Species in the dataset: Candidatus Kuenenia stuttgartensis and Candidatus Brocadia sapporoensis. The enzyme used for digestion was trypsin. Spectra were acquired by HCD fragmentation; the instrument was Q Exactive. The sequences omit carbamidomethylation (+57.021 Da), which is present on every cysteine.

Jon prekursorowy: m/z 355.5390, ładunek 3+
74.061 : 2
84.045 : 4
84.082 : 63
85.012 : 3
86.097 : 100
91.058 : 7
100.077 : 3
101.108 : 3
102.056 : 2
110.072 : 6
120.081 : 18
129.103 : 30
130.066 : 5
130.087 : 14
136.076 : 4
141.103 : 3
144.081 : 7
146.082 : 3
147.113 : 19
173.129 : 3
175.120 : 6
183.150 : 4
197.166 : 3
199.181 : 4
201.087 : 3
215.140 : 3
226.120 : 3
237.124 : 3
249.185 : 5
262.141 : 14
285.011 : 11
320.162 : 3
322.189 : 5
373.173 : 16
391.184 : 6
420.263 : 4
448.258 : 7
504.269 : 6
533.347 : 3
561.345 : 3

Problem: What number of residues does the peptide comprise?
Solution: 9 residues long.

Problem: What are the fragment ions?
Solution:
- y1 +K, 147.11
- y1^2, 74.06
- y2 +D, 262.14
- y3 +E, 391.18
- y4 +I, 504.27
- b4, 448.26
- b5 +L, 561.35
- y1-H2O, 129.10
- y1-NH3, 130.09
- y3-H2O, 373.17
- a1, 101.11
- a4, 420.26
- a5, 533.35
- YGV internal, 320.16
- imm E-H2O, 84.05
- imm K-NH3, 84.08
- imm L/I, 86.10
- imm E, 102.06
- imm Y, 136.08

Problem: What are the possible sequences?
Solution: KYGVLIEDK
Assignment confidence: almost certain

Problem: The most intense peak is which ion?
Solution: mz=86.097; ion=imm L/I; description=the immonium ion of leucine or isoleucine

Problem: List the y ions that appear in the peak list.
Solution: y1, y2, y3 and y4.

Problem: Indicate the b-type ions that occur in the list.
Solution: b4 and b5.

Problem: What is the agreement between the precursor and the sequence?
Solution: That is an error of +3.6 ppm, since the calculated m/z is 355.5377.